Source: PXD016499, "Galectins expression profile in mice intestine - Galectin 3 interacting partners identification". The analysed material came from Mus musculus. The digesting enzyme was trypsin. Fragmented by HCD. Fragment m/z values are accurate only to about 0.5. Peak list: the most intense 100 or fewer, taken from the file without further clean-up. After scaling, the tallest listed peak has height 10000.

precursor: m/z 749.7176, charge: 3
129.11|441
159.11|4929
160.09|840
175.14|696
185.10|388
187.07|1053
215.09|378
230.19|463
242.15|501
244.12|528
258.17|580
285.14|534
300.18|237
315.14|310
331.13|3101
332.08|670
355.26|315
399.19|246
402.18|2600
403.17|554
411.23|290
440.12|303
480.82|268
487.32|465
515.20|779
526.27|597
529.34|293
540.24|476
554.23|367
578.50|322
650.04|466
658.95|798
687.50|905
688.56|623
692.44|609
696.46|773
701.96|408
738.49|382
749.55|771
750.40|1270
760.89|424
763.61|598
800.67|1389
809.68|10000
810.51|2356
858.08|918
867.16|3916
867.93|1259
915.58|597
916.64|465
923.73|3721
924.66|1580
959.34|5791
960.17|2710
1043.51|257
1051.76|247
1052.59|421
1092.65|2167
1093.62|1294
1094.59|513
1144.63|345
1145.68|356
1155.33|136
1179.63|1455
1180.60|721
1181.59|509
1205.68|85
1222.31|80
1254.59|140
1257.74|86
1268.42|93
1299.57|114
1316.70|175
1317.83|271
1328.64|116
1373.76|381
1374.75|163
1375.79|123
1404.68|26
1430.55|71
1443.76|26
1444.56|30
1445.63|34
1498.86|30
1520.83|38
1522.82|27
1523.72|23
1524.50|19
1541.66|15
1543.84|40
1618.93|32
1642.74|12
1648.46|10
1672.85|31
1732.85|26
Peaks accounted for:
* 159.11 = immonium W
* 175.14 = y1
* 285.14 = y2-18
* 331.13 = b3
* 399.19 = y3-17
* 402.18 = b4
* 403.17 = b4 M+1
* 515.20 = b5
* 529.34 = y4
* 650.04 = y11-18^2
* 658.95 = y11^2
* 687.50 = y12^2
* 692.44 = y5
* 760.89 = y13^2
* 763.61 = y6
* 800.67 = y14-18^2
* 809.68 = y14^2
* 858.08 = y15-18^2
* 867.16 = y15^2
* 923.73 = y16^2
* 959.34 = y17^2
* 1092.65 = y9
* 1093.62 = y9 M+1
* 1179.63 = y10
* 1180.60 = y10 M+1
* 1316.70 = y11
* 1373.76 = y12
* 1374.75 = y12 M+1
* 1520.83 = y13
* 1732.85 = y15
Best candidate: SGWAIDPFGHSPTMAYLLKR (99%)
Molecular formula: C104H155N27O27S | Monoisotopic mass: 2246.1306 Da | From protein: Alpha-mannosidase 2 (Man2a1, P27046) | Location: 283-302 | Taxon: Mus musculus | Measured neutral mass: 2246.131 Da